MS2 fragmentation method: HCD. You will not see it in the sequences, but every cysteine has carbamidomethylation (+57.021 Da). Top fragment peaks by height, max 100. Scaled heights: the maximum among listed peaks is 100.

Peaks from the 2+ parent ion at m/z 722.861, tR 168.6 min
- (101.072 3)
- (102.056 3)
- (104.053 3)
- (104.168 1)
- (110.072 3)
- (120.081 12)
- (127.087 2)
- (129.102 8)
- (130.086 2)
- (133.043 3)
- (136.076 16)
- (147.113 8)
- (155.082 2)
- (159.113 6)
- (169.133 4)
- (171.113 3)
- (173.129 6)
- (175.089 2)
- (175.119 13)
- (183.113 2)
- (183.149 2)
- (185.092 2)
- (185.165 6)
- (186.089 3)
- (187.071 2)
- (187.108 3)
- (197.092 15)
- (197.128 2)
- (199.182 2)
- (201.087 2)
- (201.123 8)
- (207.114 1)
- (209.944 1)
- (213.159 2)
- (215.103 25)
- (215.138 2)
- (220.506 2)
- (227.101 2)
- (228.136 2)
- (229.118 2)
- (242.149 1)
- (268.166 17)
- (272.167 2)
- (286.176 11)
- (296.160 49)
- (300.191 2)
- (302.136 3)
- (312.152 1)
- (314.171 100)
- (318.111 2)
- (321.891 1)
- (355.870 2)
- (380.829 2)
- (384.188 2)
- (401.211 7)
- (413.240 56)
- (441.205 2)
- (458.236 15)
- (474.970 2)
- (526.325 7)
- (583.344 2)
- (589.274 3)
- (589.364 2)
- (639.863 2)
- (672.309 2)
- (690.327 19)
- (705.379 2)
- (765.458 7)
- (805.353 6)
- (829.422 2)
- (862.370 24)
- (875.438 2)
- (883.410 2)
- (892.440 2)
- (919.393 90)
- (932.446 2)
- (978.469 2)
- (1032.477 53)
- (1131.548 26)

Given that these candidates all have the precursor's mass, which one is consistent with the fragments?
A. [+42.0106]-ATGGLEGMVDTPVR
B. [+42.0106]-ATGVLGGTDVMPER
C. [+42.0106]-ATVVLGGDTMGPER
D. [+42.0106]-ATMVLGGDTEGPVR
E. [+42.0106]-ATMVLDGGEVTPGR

Answer C: [+42.0106]-ATVVLGGDTMGPER.

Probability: 99%
Assigned peaks: {"b3": 314.171, "y9": 919.393, "b4": 413.240, "y10": 1032.477, "b3-H2O": 296.160, "y11": 1131.548, "b2": 215.103, "y8": 862.370, "y6": 690.327, "b2-H2O": 197.092, "y4": 458.236, "y1": 175.119, "a3": 286.176, "int. TV": 201.123, "b5": 526.325, "y3": 401.211, "int. TV-CO": 173.129, "y7": 805.353, "int. VL-CO": 185.165, "E immonium": 102.056, "M immonium": 104.053, "y5": 589.274, "a2": 187.108, "int. LG": 171.113, "b6": 583.344, "int. VL": 213.159, "y3-NH3": 384.188, "y4-NH3": 441.205, "int. GP-CO": 127.087, "int. GP": 155.082, "int. LGG": 228.136, "int. TV-H2O": 183.113, "y6-H2O": 672.309, "int. TVV": 300.191, "int. PE": 227.101}